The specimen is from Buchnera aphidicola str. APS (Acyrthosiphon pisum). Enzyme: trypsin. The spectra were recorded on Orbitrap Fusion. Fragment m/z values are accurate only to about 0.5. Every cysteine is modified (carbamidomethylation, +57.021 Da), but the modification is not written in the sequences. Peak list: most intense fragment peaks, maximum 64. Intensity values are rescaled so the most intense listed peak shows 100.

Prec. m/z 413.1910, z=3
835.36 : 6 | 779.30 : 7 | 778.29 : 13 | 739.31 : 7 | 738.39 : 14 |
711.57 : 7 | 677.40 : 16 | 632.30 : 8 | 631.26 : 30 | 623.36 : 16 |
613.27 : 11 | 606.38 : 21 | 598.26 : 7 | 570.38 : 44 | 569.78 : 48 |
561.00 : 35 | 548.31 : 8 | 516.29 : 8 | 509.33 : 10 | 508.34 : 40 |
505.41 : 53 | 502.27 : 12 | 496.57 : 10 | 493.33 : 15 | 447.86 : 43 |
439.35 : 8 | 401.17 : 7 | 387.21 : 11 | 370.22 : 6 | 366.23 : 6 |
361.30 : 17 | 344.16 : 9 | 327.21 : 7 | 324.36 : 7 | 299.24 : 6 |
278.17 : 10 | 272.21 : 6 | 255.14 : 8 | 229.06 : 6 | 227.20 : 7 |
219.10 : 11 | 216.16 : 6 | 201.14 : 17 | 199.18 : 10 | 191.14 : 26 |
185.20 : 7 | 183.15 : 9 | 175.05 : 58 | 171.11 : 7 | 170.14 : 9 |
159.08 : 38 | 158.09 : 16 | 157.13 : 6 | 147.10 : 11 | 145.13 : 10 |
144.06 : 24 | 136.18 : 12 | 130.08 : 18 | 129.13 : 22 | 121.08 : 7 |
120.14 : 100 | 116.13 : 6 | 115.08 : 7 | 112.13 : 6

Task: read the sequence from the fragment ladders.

Precursor m/z 413.1910 at 3+ works out to 1236.551 Da neutral mass.

y series, reading in from the C-terminus, initial value water plus a proton (19.018):
y1 175.05: +156.03 = R
y2 361.30: +186.25 = W
y3 508.34: +147.04 = F
y4 623.36: +115.02 = D
y5 738.39: +115.03 = D
End of the y ladder to MH+: 499.17 = a stretch that the mass alone does not identify

b ions: N-terminus first, starting mass one proton (1.007):
b2 229.06: +228.05 = maybe D + L/I, or E + V, or M + P, or N + N; order not shown
b3 344.16: +115.10 = D

From b 344.16, y 738.39 and the neutral mass: 156.02 = R

So far the sequence reads {228.05}DRDDFWR, with masses in place of the unread parts.

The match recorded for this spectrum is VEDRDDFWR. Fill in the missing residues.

228.05 Da is VE, whose residues add up to 228.111.
Calculated mass 1236.552 Da; observed 1236.551 Da.

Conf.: secure
Fragment ions: imm F (120.14) | y1-H2O (157.13) | imm W (159.08) | y1 (175.05) | a2 (201.14) | b2 (229.06) | b3 (344.16) | y2 (361.30) | b7++ (439.35) | y6++ (447.86) | y7++ (505.41) | y3 (508.34) | y3 isotope (509.33) | y8-H2O++ (561.00) | y8++ (569.78) | b5-NH3 (598.26) | y4 (623.36) | y5 (738.39) | y5 isotope (739.31)